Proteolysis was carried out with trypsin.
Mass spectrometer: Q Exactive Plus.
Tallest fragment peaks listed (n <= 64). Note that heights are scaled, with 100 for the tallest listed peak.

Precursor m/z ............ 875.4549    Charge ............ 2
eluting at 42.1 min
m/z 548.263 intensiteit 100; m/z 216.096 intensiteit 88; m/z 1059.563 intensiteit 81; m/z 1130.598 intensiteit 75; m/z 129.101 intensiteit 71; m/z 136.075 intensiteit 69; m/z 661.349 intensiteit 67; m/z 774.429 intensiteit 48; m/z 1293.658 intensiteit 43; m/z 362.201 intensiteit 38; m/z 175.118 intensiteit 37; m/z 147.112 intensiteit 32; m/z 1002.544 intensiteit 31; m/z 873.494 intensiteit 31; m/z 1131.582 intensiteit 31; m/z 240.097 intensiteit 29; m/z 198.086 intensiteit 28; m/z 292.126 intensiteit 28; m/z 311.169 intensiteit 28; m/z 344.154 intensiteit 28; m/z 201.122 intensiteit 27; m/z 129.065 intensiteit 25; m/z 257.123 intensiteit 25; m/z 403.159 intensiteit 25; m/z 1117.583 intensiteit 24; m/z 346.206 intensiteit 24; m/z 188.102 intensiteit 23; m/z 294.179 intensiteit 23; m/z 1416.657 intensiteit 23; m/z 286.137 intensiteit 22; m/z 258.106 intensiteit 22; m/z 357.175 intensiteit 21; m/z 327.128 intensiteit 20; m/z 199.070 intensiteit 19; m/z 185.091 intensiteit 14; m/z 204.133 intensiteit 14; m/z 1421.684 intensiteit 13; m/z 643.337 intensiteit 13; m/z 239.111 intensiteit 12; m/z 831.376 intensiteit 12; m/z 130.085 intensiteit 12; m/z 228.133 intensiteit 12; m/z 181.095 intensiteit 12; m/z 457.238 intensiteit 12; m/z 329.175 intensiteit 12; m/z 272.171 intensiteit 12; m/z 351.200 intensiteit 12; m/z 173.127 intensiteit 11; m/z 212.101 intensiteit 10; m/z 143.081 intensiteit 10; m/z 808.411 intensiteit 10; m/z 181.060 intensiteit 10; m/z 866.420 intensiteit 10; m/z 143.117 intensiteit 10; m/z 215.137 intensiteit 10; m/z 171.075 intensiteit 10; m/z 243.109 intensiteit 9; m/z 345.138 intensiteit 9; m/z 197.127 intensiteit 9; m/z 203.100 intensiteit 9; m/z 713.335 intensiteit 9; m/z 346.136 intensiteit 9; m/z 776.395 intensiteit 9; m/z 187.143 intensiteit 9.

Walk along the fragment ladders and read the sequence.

A neutral mass of 1748.895 Da follows from the precursor at m/z 875.4549 with charge 2+.

The y ladder begins at 19.018 (water plus a proton) and is read from the C-terminus:
y1 147.112: +128.094 = K
y3 362.201: +215.089 = a gap, perhaps N + T, or Q + S
y ion 548.263: +186.062 = a gap, perhaps W, or A + D, or E + G
y ion 661.349: +113.086 = L/I
y ion 774.429: +113.080 = L/I
y ion 873.494: +99.065 = V
y ion 1002.544: +129.050 = E
y ion 1059.563: +57.019 = G
y ion 1130.598: +71.035 = A
y ion 1293.658: +163.060 = Y
How far from the last y ion to MH+? 456.24 = unidentified residues

b ions read from the N-terminal end; the starting point is a proton (1.007):
b2 201.122: +200.115 = a gap, perhaps L/I + S, or T + V
b3 329.175: +128.053 = Q
b4 457.238: +128.063 = Q

Reading, N- to C-terminus: [gap 200.115]QQYAGEVLL[gap 186.062][gap 215.089]K (unresolved stretches are given as masses). Each L may be isoleucine.

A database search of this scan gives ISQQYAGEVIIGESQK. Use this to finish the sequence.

Gap 200.115 -> IS (200.116)
Gap 186.062 -> GE (186.064)
Gap 215.089 -> SQ (215.091)
Calculated mass 1748.894 Da; observed 1748.895 Da.

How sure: 0.99
Fragment ions: 548.263 -> y5, 216.096 -> internal SQ, 1059.563 -> y10, 1130.598 -> y11, 129.101 -> y1-H2O, 136.075 -> imm(Y), 661.349 -> y6, 774.429 -> y7, 1293.658 -> y12, 362.201 -> y3, 147.112 -> y1, 1002.544 -> y9, 873.494 -> y8, 240.097 -> internal AGE-H2O, 198.086 -> internal SQ-H2O, 292.126 -> internal QY, 311.169 -> b3-H2O, 344.154 -> internal SQQ, 201.122 -> b2, 129.065 -> internal AG, 257.123 -> internal QQ, 188.102 -> internal SQ-CO, 286.137 -> internal GEV, 258.106 -> internal AGE, 357.175 -> internal AGEV, 327.128 -> internal ESQ-H2O, 643.337 -> y6-H2O, 130.085 -> y1-NH3, 457.238 -> b4, 329.175 -> b3, 173.127 -> a2, 345.138 -> internal ESQ